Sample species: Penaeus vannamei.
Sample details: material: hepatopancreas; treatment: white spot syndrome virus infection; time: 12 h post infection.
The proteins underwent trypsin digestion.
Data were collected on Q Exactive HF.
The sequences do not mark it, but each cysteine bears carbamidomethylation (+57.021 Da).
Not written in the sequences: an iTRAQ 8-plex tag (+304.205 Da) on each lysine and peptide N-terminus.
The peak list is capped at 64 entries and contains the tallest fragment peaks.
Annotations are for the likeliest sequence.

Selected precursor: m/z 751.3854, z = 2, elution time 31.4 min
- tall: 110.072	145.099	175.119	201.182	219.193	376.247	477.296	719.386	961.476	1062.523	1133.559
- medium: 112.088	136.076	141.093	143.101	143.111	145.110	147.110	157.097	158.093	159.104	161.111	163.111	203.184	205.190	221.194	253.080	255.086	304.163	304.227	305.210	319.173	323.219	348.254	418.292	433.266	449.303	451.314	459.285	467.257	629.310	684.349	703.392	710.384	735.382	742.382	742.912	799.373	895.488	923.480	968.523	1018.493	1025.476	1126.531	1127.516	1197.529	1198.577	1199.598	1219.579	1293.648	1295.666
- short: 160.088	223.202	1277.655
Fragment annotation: 175.119 [y(1)], 319.173 [y(3)], 799.373 [y(7)], 1025.476 [y(9)], 1126.531 [y(10)], 376.247 [b(1)], 477.296 [b(2)], 703.392 [b(4)], 923.480 [b(6)], 158.093 [y(1)-NH3], 735.382 [y(7)-CH4SO], 961.476 [y(9)-CH4SO], 1062.523 [y(10)-CH4SO], 459.285 [b(2)-H2O], 348.254 [a(1)], 449.303 [a(2)], 895.488 [a(6)], 719.386 [parent-CH4SO^2], 742.382 [parent-H2O^2], 112.088 [R-NH3 immonium], 136.076 [Y immonium]
Possible peptides:
1) ATPEGYLM(ox)GSR 99%
Theoretical neutral mass: 1500.7549 Da
Error: +0.9 ppm
Matched intensity: 43%
Backbone bonds with an ion: 6 of 10
Observed mass: 1500.756 Da
Order not shown by the fragments: P3-E4, G5-Y6, L7-M8, G9-S10